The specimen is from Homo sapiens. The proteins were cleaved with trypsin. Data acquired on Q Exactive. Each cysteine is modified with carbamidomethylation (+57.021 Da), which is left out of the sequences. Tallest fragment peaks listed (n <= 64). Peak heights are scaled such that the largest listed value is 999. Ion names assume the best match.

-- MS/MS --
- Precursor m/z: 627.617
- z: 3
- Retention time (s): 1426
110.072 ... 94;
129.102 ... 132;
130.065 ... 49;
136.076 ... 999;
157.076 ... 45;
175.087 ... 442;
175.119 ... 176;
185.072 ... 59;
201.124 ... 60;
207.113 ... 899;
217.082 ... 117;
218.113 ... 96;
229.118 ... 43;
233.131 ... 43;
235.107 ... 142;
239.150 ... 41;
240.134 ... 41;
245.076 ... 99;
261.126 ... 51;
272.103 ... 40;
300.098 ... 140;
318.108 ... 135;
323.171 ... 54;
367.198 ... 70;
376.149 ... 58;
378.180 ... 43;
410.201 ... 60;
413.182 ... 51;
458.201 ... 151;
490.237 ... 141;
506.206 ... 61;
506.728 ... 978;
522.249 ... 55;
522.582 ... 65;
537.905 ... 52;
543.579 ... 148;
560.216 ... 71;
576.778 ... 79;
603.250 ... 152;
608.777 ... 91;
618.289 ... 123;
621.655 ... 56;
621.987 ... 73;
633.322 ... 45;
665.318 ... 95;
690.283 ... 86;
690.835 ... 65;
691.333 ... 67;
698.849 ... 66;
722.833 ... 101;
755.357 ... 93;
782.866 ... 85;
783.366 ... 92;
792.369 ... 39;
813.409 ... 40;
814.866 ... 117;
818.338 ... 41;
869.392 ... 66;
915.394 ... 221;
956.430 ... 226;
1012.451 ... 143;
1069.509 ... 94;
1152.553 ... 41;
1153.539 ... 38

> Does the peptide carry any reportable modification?
Modified: yes (oxidation on W3 and oxidation on M6).

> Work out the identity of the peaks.
175.119 is y1, 490.237 is y4, 618.289 is y5, 755.357 is y6, 378.180 is y6^2+, 869.392 is y7, 956.430 is y8, 1069.509 is y9, 608.777 is y10^2+, 665.318 is y11^2+, 722.833 is y12^2+, 235.107 is b2, 1012.451 is b8, 1152.553 is y10-CH4SO, 576.778 is y10-CH4SO^2+, 633.322 is y11-CH4SO^2+, 690.835 is y12-CH4SO^2+, 814.866 is y13-H2O^2+, 207.113 is a2, 201.124 is int. IS, 229.118 is int. DI, 233.131 is int. IM(+15.99)-CO, 261.126 is int. IM(+15.99), 318.108 is int. W(+15.99)D, 110.072 is imm. H, 136.076 is imm. Y, 691.333 is y12-CH4SO^2+ M+1

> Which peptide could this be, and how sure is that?
AYW(+15.99)DIM(+15.99)ISNHQNSNR, probability 90%